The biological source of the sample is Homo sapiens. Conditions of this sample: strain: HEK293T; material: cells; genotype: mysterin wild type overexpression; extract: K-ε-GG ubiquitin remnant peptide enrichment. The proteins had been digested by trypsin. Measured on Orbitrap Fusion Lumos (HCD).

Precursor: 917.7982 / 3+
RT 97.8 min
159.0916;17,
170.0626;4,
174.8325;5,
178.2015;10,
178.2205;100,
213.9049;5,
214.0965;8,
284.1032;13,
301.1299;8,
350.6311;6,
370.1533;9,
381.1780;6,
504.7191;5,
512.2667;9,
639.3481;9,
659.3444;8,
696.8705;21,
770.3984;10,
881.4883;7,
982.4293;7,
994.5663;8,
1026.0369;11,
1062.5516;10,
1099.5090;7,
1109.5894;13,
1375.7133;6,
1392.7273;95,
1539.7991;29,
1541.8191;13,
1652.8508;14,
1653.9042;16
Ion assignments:
  639.3481 y5+
  881.4883 y6+ +K[GG]
  994.5663 y7+ +L
  1109.5894 y8+ +D
  1392.7273 y10+ +PW
  696.8705 y10++
  1539.7991 y11+ +F
  770.3984 y11++
  1026.0369 y16++
  301.1299 b2+ +WN
  1099.5090 b10+
  1375.7133 y10-NH3+
  284.1032 b2-NH3+
  370.1533 b3-H2O+
  982.4293 b9-H2O+
  659.3444 internal PDSVLF
  159.0916 imm. W
Rank 1: WNSLEAPDSVLFPWDLK[GG]STYIR (confidence 90%)
Modified residues: a diglycine remnant of ubiquitin on K17; Formula: C128H187N31O37; Calculated monoisotopic mass: 2750.3704 Da; Mass error: +0.9 ppm; Explained intensity: 57%; Bond coverage: 9 of 21; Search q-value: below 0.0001; Protein: Iron-responsive element-binding protein 2 (IREB2, P48200); Organism: Homo sapiens; Precursor neutral mass: 2750.373 Da